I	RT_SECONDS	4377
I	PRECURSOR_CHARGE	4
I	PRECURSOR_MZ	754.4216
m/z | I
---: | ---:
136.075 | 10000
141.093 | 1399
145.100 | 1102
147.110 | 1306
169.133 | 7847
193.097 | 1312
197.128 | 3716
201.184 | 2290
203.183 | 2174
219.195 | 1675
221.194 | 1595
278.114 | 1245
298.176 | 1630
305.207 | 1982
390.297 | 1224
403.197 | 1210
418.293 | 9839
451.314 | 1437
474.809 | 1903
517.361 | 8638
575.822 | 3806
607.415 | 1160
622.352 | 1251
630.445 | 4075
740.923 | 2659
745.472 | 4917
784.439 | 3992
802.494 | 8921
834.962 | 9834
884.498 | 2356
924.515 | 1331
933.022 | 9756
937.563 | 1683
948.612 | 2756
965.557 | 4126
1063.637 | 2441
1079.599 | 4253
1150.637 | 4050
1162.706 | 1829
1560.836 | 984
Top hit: [iTRAQ8plex]-IVLDGYNAPVTSGNFVDLVERK[iTRAQ8plex] [very high, 99%]
Modifications: an iTRAQ 8-plex tag on the N-terminus and an iTRAQ 8-plex tag on K22; Molecular formula: C122[13C]14H220N34[15N]2O40; Explained intensity: 85%; Neutral mass: 3013.657 Da
Identified fragments: 136.075: imm(Y), 418.293: b1, 834.962: y12^2, 933.022: y14^2, 802.494: b5, 517.361: b2, 169.133: int(PV-28), 745.472: b4, 1079.599: b7, 965.557: b6, 630.445: b3, 1150.637: b8, 784.439: y11^2, 197.128: int(PV), 948.612: y5, 740.923: y10^2, 1063.637: y6, 884.498: y13^2, 474.809: y5^2, 1162.706: y7, 937.563: a6, 298.176: int(PVT), 451.314: y1, 924.515: y14-17^2, 622.352: y14^3, 278.114: int(YN), 390.297: a1, 607.415: y2

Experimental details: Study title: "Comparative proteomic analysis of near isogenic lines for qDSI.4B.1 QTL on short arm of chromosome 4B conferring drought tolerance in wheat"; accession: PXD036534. Biological source: Triticum aestivum. Recorded for this sample: strain: near-isogenic line pair qDSI.4B.1-8; material: flag leaf; time: 7 days after anthesis; fraction: 8. The digesting enzyme was trypsin. Instrument used: Q Exactive HF.